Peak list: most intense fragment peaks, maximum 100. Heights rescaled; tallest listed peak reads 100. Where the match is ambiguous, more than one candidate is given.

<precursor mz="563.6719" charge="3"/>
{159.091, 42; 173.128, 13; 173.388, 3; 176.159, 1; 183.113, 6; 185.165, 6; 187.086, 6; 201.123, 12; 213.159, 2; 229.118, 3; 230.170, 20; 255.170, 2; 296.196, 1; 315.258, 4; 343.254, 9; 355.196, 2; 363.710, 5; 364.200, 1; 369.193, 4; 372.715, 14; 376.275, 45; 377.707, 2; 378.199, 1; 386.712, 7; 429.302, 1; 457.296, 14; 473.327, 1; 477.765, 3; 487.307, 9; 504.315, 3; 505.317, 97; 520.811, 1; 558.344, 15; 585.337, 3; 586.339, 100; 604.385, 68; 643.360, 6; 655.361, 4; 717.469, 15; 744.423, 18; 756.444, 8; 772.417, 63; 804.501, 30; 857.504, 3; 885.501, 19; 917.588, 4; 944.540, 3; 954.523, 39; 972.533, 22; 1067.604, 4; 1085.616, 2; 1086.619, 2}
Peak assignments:
586.34: b3
505.32: y2
604.39: y3
772.42: b4
376.28: y1
159.09: immonium W
954.52: b6-H2O
804.50: y5
972.53: b6
230.17: cleaved tag
885.50: b5
744.42: a4
717.47: y4
558.34: a3
457.30: b2
173.13: internal LS-CO
201.12: internal LS
343.25: b1
487.31: y2-H2O
183.11: internal LS-H2O
185.17: internal LV-CO
1067.60: b7-H2O
315.26: a1
917.59: y6
857.50: a5
229.12: internal VE
944.54: a6
1086.62: b7 isotope
213.16: internal LV
1085.62: b7
429.30: a2
Top hit: (tmt)-INEWLSLVEK(tmt)
Estimated confidence: 0.99
Modified residues: a TMT 6/10/11-plex tag on the N-terminus and a TMT 6/10/11-plex tag on K10; Theoretical neutral mass: 1687.9915 Da; Matched intensity: 90%; Cleavages seen: 9 of 9; Protein match: Dynein heavy chain, cytoplasmic (Dhc64C, P37276); Location: 1688-1697; Observed mass: 1687.994 Da; Order taken from the database: none

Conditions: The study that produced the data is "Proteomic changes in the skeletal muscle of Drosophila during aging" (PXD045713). The sample analysed here came from Drosophila melanogaster. Sample details: run type: fraction series; strain: w1118; material: thorax (skeletal muscle), male; mixed conditions: age 1 week and 8 weeks; fraction: 9. Digestion of the proteins employed trypsin. For these measurements the instrument was Orbitrap Fusion and fragmentation was done by HCD.